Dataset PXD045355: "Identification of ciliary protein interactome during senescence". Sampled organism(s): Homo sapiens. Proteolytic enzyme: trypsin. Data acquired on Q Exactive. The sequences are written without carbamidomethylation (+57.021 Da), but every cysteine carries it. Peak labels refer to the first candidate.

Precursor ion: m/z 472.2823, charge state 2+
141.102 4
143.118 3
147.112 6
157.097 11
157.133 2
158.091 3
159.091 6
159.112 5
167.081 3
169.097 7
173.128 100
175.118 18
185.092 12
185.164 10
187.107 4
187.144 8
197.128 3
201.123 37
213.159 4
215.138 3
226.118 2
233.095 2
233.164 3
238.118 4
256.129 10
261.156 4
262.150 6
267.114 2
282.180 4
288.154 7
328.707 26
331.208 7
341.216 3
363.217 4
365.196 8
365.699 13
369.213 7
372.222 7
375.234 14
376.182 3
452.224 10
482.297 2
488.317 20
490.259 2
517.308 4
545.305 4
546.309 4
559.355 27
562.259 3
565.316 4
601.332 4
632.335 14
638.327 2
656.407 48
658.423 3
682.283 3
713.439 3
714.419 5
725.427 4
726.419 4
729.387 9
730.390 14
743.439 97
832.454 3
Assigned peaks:
175.118,y1 +R
262.150,y2 +S
375.234,y3 +I
488.317,y4 +L
559.355,y5 +A
656.407,y6 +P
328.707,y6^2
743.439,y7 +S
372.222,y7^2
201.123,b2 +TV
288.154,b3 +S
158.091,y1-NH3
725.427,y7-H2O
363.217,y7-H2O^2
173.128,a2
141.102,internal PA-CO
157.097,internal SP-CO
159.112,internal VS-CO
167.081,internal SP-H2O
169.097,internal PA
185.092,internal SP
187.107,internal VS
238.118,internal SPA-H2O
256.129,internal SPA
282.180,internal PAL
369.213,internal SPAL
482.297,internal PALIS
Peptide: TVSPALISR (confidence 99%)
Calculated monoisotopic mass: 942.5498 Da; Mass error: +0.2 ppm; Explained intensity: 72%; Cleavages seen: 7 of 8; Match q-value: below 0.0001; Protein: Cullin-associated NEDD8-dissociated protein 1 (CAND1, Q86VP6); Protein positions: 374-382; Organism: Homo sapiens; Measured neutral mass: 942.550 Da